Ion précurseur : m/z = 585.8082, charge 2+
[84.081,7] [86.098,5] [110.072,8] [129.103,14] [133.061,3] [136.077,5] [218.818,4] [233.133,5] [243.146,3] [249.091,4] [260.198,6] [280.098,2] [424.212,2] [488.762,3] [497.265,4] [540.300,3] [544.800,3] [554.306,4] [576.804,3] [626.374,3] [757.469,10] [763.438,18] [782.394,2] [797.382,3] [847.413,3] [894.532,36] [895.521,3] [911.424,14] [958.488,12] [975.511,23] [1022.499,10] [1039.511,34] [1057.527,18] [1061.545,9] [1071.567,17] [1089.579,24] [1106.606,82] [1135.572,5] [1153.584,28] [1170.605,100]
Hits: {"M(ox)EHNRINKI": "very high, 99%"}
Calculated monoisotopic mass: 1169.5975 Da | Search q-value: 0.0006 | Source protein: Leucine-rich repeat protein SHOC-2 (SHOC2, Q9UQ13) | Protein's organism: Homo sapiens | Order taken from the database: M1-E2, N4-I6
Peaks accounted for: y2+ = 260.198 | y6+ = 757.469 | y7+ = 894.532 | b6+ = 797.382 | b7+ = 911.424 | b8+ = 1039.511 | b8-CH4SO+ = 975.511 | b8-NH3+ = 1022.499 | a2+ = 249.091 | precursor-H2O++ = 576.804 | precursor+ = 1170.605 | Imm-K-NH3 = 84.081 | Imm-L/I = 86.098 | Imm-H = 110.072

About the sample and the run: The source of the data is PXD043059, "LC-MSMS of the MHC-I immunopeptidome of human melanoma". Source species: Homo sapiens. Conditions of this sample: extract: MHC class I immunoprecipitated peptides. The peptides were analyzed without enzymatic digestion. These spectra were measured on orbitrap.